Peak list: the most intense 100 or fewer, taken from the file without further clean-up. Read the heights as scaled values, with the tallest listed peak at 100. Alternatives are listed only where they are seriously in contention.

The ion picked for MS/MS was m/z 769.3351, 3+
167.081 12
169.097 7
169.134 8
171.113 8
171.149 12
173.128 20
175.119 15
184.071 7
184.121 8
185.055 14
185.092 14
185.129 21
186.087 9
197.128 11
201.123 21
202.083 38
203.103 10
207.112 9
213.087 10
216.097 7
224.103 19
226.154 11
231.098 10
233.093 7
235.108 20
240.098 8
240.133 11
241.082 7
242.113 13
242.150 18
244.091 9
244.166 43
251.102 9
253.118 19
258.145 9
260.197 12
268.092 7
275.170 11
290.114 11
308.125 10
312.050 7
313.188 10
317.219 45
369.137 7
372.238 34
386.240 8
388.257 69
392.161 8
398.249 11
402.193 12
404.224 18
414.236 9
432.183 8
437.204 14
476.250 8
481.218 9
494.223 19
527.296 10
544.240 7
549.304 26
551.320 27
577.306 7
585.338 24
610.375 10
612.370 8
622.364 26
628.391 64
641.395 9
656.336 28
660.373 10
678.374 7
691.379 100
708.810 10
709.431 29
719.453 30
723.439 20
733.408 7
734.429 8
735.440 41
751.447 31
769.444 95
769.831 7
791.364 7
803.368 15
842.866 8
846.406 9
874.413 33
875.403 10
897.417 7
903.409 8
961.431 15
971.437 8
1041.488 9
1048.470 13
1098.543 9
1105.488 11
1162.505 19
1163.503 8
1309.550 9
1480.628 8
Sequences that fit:
* RLQEEM[Oxidation]ASSGGM[Oxidation]GGGFGQGPSFS, confident, 99%
Elemental formula: C94H144N28O36S2
Calculated mass: 2304.9739 Da
Mass error: +4.1 ppm
Explained intensity: 17%
Bonds covered: 15 of 22
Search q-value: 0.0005
Protein: Mitochondrial import inner membrane translocase subunit tim-13 (tin-13, O45319)
Residues: 86-108
Taxon: Caenorhabditis elegans
Peak labels: 253.118: y2, 437.204: y4, 494.223: y5, 398.249: b3, 527.296: b4, 656.336: b5, 803.368: b6, 402.193: b6(2+), 874.413: b7, 961.431: b8, 481.218: b8(2+), 1048.470: b9, 1105.488: b10, 1162.505: b11, 1309.550: b12, 1480.628: b15, 842.866: b17(2+), 235.108: y2-H2O, 544.240: b10-H2O(2+), 1163.503: b11 13C

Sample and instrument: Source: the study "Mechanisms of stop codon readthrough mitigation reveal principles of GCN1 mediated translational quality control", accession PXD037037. Organisms in this study: Caenorhabditis elegans and Homo sapiens. The proteins underwent trypsin digestion. MS instrument: Q Exactive HF | fragmentation: HCD.